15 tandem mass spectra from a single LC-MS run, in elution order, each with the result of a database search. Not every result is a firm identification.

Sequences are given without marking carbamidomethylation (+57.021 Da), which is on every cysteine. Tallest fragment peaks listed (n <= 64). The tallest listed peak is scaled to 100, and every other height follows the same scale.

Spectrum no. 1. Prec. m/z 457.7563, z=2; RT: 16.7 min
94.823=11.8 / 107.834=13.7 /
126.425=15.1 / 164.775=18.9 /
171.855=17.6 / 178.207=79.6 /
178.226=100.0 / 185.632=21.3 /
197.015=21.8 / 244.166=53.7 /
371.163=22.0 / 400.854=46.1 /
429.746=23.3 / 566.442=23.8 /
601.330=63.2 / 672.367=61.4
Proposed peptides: {"K(gg)AAGGATPK": "strong, 85%"}
Matched peaks:
y2	244.166
y7	601.330
y8	672.367

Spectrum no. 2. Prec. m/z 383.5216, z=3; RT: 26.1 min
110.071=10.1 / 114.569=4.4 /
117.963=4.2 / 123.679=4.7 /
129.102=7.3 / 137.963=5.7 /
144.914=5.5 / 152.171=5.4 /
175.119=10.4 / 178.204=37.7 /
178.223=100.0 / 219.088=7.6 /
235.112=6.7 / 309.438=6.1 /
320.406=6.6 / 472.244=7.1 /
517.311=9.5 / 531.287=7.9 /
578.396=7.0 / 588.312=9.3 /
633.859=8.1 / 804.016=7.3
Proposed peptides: unassigned

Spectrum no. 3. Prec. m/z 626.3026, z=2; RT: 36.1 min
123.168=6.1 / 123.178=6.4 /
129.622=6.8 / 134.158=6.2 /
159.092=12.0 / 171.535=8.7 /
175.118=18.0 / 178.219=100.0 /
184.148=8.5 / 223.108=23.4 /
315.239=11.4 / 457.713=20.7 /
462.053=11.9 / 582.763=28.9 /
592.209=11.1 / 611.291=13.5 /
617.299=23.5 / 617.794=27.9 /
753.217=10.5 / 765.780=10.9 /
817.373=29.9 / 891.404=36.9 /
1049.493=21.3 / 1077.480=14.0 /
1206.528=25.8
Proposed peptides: unassigned

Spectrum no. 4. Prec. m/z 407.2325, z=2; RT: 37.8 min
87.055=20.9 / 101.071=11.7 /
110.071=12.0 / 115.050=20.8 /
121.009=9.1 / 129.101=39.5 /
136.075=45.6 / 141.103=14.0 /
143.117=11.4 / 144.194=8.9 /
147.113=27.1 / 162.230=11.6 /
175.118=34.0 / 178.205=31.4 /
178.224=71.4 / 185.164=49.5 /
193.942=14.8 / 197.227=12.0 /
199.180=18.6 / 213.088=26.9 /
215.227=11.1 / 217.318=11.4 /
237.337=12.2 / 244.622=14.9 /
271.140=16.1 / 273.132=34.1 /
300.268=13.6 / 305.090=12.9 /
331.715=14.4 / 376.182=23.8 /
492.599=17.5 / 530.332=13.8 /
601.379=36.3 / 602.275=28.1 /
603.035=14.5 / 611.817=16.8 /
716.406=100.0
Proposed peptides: no confident match

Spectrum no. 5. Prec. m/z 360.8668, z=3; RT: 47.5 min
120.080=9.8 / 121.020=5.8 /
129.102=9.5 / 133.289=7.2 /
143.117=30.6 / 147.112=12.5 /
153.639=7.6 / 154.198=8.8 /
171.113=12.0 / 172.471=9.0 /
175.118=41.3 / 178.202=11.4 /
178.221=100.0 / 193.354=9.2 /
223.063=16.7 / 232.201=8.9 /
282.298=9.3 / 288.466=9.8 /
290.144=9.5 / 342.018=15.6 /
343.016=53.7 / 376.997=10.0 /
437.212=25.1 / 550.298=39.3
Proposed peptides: no reliable match

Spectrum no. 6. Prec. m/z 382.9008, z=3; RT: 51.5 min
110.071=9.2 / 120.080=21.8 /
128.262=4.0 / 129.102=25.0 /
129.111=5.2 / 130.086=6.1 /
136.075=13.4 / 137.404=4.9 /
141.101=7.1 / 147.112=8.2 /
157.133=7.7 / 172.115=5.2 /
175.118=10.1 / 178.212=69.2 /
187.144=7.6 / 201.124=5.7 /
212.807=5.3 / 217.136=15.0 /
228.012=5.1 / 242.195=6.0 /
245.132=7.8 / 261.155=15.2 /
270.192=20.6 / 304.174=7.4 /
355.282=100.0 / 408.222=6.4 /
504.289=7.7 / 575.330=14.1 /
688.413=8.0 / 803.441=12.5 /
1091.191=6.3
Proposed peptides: unidentified

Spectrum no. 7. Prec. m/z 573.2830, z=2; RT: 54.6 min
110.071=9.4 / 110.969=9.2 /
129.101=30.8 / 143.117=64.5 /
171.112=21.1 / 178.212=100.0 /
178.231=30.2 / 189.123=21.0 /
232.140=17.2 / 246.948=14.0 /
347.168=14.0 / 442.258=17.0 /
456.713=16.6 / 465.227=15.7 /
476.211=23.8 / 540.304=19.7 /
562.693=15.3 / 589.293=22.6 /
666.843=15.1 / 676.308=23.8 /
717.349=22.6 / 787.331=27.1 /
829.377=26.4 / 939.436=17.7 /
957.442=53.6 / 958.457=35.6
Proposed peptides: unassigned

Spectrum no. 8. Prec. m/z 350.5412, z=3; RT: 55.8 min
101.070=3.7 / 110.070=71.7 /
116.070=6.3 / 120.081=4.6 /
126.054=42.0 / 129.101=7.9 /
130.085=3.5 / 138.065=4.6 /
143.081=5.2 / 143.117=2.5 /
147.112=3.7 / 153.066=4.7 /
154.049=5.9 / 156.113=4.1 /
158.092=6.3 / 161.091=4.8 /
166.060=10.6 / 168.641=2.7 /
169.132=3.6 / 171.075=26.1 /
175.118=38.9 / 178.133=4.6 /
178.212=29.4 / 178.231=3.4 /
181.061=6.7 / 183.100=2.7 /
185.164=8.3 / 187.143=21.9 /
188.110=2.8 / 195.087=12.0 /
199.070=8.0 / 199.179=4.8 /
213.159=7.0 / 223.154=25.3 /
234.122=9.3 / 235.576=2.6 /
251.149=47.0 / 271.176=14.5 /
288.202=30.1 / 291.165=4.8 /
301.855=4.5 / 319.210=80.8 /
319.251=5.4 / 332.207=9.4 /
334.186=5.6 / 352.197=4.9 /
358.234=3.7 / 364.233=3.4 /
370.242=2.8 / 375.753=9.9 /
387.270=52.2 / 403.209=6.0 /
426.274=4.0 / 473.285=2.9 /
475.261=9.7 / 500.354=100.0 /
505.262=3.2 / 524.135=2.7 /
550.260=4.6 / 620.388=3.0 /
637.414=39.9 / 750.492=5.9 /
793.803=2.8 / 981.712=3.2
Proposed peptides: unidentified

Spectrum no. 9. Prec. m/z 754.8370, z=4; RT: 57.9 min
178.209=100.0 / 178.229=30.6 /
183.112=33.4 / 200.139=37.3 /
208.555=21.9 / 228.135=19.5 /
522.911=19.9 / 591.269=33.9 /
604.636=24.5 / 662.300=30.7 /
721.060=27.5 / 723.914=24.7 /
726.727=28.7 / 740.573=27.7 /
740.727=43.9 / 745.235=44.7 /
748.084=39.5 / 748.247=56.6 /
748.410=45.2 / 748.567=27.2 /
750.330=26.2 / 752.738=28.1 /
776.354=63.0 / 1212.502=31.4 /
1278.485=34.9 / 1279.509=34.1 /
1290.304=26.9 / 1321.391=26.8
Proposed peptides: unidentified

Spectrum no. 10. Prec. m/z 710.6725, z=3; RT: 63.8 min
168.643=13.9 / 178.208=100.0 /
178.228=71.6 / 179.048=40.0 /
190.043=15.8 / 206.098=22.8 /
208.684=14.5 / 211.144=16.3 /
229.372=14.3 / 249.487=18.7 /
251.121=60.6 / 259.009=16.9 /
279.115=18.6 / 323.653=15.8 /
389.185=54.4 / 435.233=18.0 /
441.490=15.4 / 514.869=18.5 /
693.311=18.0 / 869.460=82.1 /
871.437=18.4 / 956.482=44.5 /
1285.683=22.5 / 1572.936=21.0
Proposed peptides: none found

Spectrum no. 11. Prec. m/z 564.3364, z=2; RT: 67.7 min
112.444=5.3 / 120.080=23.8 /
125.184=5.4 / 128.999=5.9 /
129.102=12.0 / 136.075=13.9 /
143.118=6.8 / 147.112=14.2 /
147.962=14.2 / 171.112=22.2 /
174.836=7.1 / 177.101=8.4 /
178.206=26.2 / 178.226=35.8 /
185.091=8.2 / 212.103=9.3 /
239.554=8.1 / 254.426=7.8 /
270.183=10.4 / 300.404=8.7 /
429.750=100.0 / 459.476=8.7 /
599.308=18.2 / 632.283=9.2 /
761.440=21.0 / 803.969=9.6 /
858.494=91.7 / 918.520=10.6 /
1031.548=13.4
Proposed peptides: {"IGVPSATEIIK": "moderate, 75%"}
Matched peaks:
y1-H2O	129.102
a2	143.118
y1	147.112
b2	171.112
int. PS	185.091
b3	270.183
y8²⁺	429.750
y7	761.440
y8	858.494

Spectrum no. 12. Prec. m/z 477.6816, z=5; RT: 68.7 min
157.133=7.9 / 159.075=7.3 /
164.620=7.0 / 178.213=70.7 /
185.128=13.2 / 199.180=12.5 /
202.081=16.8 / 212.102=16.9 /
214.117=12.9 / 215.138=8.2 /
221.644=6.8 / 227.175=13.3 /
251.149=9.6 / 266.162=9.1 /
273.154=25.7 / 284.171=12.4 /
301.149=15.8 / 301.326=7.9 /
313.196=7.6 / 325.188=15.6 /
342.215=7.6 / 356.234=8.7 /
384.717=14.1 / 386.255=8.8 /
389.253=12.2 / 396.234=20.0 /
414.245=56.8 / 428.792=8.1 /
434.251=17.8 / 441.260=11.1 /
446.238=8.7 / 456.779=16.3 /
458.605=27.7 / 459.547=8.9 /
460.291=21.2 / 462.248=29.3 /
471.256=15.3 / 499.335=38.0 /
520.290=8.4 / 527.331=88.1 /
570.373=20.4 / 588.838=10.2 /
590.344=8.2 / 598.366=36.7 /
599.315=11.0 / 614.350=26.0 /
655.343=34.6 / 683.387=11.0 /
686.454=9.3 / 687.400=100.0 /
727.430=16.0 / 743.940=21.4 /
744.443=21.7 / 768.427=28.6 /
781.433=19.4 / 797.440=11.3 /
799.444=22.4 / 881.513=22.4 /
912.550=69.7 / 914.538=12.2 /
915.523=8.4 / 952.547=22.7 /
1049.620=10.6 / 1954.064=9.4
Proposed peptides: unassigned

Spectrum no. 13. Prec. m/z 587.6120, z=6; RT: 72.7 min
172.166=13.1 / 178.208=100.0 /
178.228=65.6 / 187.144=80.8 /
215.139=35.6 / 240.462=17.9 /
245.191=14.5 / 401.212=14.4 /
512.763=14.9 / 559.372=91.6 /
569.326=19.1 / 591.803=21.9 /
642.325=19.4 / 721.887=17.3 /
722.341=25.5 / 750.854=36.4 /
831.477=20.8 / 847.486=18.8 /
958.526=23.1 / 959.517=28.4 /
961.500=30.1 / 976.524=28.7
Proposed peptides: no reliable match

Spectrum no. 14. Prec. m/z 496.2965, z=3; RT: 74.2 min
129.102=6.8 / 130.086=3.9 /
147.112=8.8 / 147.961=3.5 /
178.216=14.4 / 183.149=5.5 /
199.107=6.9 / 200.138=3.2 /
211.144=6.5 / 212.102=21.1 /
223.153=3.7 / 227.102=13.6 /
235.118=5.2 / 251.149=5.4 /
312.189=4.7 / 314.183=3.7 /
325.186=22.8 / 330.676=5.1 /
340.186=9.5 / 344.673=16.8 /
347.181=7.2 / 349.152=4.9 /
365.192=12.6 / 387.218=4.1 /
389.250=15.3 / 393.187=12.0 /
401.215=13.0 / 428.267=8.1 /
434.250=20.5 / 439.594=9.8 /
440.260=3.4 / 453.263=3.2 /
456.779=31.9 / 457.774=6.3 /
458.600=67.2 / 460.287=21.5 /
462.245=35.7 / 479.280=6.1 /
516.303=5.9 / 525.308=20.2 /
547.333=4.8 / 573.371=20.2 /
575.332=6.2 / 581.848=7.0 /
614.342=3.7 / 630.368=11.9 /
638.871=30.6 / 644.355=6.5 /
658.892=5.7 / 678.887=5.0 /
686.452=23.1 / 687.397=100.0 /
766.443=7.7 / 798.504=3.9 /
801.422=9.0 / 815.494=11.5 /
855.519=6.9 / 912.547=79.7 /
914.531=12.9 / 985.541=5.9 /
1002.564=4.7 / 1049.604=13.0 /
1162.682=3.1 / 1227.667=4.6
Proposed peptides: unidentified

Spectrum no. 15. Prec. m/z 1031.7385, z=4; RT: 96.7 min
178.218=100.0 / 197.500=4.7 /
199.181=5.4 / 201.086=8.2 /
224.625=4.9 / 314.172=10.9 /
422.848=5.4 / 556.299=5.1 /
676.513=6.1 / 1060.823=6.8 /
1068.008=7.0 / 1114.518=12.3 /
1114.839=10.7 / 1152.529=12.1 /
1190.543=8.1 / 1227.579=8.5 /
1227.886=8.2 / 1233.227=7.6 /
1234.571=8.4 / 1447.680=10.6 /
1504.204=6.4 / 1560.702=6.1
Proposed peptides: {"EALIEIDYGDLCEDLKDAQAEEEIK(gg)QEMNTLQQK": "very weak, 30%", "EALIEIDYGDLCEDLK(gg)DAQAEEEIKQEMNTLQQK": "very weak, 25%"}
Matched peaks (best match):
b2	201.086
b3	314.172
b5	556.299
y28³⁺	1152.529
y30³⁺	1233.227
y25²⁺	1560.702

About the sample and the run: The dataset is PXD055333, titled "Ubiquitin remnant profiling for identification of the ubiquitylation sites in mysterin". The specimen is from Homo sapiens. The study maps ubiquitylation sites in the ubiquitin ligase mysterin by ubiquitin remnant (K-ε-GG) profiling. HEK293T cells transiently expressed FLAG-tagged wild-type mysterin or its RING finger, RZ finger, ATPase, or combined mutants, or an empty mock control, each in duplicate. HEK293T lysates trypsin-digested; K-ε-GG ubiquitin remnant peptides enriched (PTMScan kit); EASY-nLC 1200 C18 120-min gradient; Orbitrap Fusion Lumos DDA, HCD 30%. Experimental condition: strain: HEK293T; material: cells; genotype: mysterin ATPase mutant (K2426A/K2775A) overexpression; extract: K-ε-GG ubiquitin remnant peptide enrichment. Peptides were produced with trypsin as the protease. Instrument: Orbitrap Fusion Lumos (fragmentation by HCD).